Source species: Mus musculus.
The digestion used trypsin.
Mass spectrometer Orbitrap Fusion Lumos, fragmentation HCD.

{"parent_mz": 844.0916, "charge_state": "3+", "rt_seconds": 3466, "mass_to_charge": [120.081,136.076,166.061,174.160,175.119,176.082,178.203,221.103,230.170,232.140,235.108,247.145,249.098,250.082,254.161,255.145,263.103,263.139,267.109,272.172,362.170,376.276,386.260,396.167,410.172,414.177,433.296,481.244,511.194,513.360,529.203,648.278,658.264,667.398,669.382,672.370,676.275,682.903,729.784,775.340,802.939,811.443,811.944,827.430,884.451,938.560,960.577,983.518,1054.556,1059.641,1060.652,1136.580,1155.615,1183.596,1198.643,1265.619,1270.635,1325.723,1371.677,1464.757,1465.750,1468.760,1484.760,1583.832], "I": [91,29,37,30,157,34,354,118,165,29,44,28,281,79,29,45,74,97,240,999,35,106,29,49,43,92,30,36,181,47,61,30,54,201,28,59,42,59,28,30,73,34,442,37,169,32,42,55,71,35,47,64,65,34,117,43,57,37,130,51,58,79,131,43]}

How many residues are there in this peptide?
20 residues.

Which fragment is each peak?
175.119: y1
272.172: y2
938.560: y6
1155.615: y8
1325.723: y10
267.109: b2
414.177: b3
529.203: b4
676.275: b5
775.340: b6
254.161: y2-H2O
255.145: y2-NH3
249.098: b2-H2O
396.167: b3-H2O
511.194: b4-H2O
658.264: b5-H2O
648.278: a5
362.170: internal DFV
410.172: internal FDF
667.398: internal PK[+229.1629]PD
672.370: internal GC[+57.0215]PK[+229.1629]
120.081: immonium F
230.170: cleaved tag

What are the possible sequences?
EHFDFVLTSEAVGC[+57.0215]PK[+229.1629]PDPR
Probability: 99%

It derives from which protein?
Haloacid dehalogenase-like hydrolase domain-containing protein 3 (Hdhd3, Q9CYW4), residues 152 to 171.

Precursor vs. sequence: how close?
The theoretical m/z is 844.0914, which gives an error of +0.2 ppm.

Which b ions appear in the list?
b2, b3, b4, b5 and b6.

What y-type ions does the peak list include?
y1, y2, y6, y8 and y10.